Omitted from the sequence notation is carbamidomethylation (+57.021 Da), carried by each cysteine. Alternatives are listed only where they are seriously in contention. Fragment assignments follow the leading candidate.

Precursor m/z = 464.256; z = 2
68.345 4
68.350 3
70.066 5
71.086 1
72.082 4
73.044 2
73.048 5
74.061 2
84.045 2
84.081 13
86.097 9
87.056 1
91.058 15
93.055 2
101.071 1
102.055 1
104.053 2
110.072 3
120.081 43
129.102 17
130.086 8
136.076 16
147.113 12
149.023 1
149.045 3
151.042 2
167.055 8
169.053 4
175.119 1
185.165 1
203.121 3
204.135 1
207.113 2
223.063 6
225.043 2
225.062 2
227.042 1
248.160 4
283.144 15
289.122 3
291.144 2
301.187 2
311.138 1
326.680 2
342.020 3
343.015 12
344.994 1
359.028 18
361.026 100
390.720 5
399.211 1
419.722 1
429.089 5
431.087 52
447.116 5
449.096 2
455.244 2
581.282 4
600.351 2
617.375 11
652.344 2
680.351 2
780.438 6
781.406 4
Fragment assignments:
| m/z | ion |
|---|---|
| 147.113 | y1 |
| 248.160 | y2 |
| 617.375 | y5 |
| 780.438 | y6 |
| 390.720 | y6^2 |
| 311.138 | b2 |
| 581.282 | b4 |
| 291.144 | b4^2 |
| 680.351 | b5 |
| 781.406 | b6 |
| 129.102 | y1-H2O |
| 130.086 | y1-NH3 |
| 600.351 | y5-NH3 |
| 283.144 | a2 |
| 455.244 | precursor-H2O^2 |
| 72.082 | imm. V |
| 74.061 | imm. T |
| 84.081 | imm. K-NH3 |
| 87.056 | imm. N |
| 120.081 | imm. F |
| 136.076 | imm. Y |
Proposed sequence: FYNRVTK
Est. probability: 99%
Alternative assignments: none close
Formula: C43H66N12O11
Monoisotopic mass: 926.4974 Da
Bond coverage: 5 of 6
Precursor neutral mass: 926.497 Da

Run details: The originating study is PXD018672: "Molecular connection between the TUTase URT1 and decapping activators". Taxonomy: Arabidopsis thaliana. Proteins were subjected to digestion with trypsin.